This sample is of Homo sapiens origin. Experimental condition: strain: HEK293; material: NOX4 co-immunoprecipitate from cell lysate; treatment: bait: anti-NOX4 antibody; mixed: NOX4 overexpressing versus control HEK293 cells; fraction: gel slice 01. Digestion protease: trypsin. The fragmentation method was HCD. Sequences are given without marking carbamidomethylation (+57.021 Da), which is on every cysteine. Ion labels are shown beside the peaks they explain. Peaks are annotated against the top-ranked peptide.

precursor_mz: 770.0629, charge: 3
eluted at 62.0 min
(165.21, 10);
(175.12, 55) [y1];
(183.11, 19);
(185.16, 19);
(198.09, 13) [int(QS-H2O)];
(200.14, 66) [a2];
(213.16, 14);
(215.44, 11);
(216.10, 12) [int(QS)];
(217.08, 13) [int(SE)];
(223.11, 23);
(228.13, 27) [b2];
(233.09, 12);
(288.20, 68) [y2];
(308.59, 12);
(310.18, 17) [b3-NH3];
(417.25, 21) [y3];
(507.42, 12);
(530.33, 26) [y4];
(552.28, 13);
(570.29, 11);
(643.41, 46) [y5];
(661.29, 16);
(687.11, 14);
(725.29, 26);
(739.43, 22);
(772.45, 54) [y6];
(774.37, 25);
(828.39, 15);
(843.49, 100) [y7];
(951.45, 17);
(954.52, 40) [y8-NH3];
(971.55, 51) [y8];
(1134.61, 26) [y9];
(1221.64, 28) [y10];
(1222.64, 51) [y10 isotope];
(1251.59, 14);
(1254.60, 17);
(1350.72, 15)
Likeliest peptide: QVVSSSEQLQSYQAEIIELR selected as M+1 (highly likely, 90%)
Chemical formula: C99H163N27O36; Calculated monoisotopic mass: 2306.1754 Da; Intensity explained: 68%; Bond coverage: 11 of 19; Observed mass: 2307.167 Da (M+1 peak); Order not fixed by the main ion series: Q1-V2, V3-Q10